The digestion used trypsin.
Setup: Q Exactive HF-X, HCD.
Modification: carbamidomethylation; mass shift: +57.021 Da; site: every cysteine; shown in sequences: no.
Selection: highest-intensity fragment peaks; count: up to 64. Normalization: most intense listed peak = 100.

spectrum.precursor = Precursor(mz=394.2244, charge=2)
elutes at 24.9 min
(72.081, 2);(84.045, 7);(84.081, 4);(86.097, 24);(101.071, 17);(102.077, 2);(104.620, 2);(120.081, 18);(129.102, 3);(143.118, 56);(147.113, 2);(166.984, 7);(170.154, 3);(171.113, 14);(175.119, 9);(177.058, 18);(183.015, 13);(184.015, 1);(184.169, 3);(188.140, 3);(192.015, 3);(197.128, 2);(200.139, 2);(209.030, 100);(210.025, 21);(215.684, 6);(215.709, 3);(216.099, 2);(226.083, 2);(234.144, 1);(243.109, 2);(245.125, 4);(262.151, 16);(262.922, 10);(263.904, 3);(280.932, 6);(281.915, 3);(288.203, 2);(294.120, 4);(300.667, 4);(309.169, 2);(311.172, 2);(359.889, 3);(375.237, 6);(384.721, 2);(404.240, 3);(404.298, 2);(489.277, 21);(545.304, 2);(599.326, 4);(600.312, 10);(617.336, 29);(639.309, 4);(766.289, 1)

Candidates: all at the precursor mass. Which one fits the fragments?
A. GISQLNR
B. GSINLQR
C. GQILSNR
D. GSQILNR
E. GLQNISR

GLQNISR, listed as E. Count of matched b and y ions: 4 for A, 1 for B, 2 for C, 1 for D and 7 for E.

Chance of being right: 98%
Peak labels:
84.05: immonium Q-NH3
86.10: immonium L/I
101.07: immonium Q
143.12: a2
171.11: b2
175.12: y1
245.13: y2-NH3
262.15: y2
309.17: y5 2+
375.24: y3
489.28: y4
599.33: y5-H2O
600.31: y5-NH3
617.34: y5